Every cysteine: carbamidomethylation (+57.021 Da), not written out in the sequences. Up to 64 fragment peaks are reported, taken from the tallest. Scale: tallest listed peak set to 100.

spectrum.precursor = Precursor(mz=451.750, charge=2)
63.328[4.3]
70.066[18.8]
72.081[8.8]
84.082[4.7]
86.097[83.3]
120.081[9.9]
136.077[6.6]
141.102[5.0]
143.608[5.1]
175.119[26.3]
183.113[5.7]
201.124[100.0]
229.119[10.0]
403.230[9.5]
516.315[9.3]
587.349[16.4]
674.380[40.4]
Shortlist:
* DLSALLDR | moderate
* DISAILDR | very low
The I/L forms fit the peaks equally well.
Labelled peaks (first sequence): 86.10 [immonium L/I]; 175.12 [y1]; 201.12 [a2]; 229.12 [b2]; 403.23 [y3]; 516.32 [y4]; 587.35 [y5]; 674.38 [y6]

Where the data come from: Material from Microbacterium sp. was analysed. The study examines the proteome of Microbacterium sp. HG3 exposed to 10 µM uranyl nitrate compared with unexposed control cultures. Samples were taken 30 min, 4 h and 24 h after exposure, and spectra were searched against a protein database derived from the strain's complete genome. Sample conditions: strain: HG3. The proteins were cleaved with trypsin. The data come from Q Exactive HF.